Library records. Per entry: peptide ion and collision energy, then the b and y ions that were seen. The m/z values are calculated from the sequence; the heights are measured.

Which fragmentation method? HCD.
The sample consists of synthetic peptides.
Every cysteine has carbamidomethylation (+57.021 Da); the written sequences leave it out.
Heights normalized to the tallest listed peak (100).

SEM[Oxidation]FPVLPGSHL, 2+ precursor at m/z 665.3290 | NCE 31
(217.082 9) b2
(269.161 8) y2
(356.193 3) y3
(364.117 42) b3
(410.240 7) y8²⁺
(413.214 3) y4
(483.774 1) y9²⁺
(510.267 100) y5
(511.186 5) b4
(557.292 2) y10²⁺
(623.351 23) y6
(722.420 4) y7
(819.472 67) y8
(966.541 16) y9
(1113.576 2) y10

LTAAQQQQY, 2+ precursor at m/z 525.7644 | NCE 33
(182.081 100) y1
(215.139 28) b2
(286.176 13) b3
(310.140 19) y2
(357.213 28) b4
(485.272 32) b5
(566.257 8) y4
(613.330 21) b6
(741.389 15) b7
(869.448 6) b8

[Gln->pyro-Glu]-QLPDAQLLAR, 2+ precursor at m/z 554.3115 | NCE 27
(175.119 3) y1
(225.123 2) b2
(246.156 8) y2
(359.240 7) y3
(437.203 5) b4
(442.253 100) y8²⁺
(472.324 10) y4
(508.240 3) b5
(600.383 10) y5
(636.299 2) b6
(671.420 7) y6
(749.383 4) b7
(786.447 8) y7
(883.500 3) y8

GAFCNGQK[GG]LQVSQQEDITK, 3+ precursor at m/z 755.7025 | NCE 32
(129.066 7) b2
(147.113 9) y1
(248.160 22) y2
(276.134 10) b3
(361.245 11) y3
(436.165 4) b4
(476.271 16) y4
(489.217 3) b8²⁺
(545.759 3) b9²⁺
(605.314 18) y5
(607.229 9) b6
(609.788 4) b10²⁺
(733.373 26) y6
(735.288 6) b7
(858.450 4) y14²⁺
(861.431 14) y7
(895.418 3) b15²⁺
(915.471 4) y15²⁺
(948.463 100) y8
(977.426 12) b8
(1047.532 56) y9
(1090.510 10) b9
(1175.590 23) y10
(1218.568 3) b10
(1288.674 13) y11
(1530.812 2) y12

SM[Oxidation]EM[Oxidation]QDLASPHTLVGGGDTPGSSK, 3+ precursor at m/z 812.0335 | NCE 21
(235.075 40) b2
(705.355 60) y15²⁺
(737.321 20) b13²⁺
(748.871 100) y16²⁺
(784.389 60) y17²⁺
(786.855 40) b14²⁺
(840.931 20) y18²⁺
(862.390 40) y10
(898.445 20) y19²⁺
(938.359 20) b8
(961.458 20) y11
(962.474 40) y20²⁺
(1100.513 60) y22²⁺

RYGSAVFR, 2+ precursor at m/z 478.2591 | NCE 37
(175.119 100) y1
(320.172 2) b2
(322.187 7) y2
(377.193 2) b3
(421.256 4) y3
(464.225 7) b4
(492.293 5) y4
(535.262 44) b5
(579.325 5) y5
(634.331 39) b6
(636.346 33) y6
(781.399 11) b7
(799.410 38) y7

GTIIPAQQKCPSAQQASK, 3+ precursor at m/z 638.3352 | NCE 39
(147.113 19) y1
(159.076 17) b2
(234.145 34) y2
(272.160 38) b3
(305.182 28) y3
(408.714 4) y8²⁺
(433.241 23) y4
(561.299 13) y5
(632.336 21) y6
(680.836 4) y12²⁺
(716.354 13) y13²⁺
(719.368 15) y7
(764.880 36) y14²⁺
(816.421 100) y8
(821.422 4) y15²⁺
(976.452 51) y9
(1104.547 26) y10
(1232.605 9) y11

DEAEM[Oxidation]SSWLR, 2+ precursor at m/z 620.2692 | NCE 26
(175.119 24) y1
(245.077 100) b2
(288.203 21) y2
(316.114 41) b3
(398.195 16) y6²⁺
(445.157 21) b4
(462.716 10) y7²⁺
(474.282 24) y3
(498.234 49) y8²⁺
(561.314 30) y4
(592.192 7) b5
(648.346 73) y5
(679.224 1) b6
(795.382 84) y6
(924.424 64) y7
(952.335 2) b8
(995.461 72) y8
(1065.419 2) b9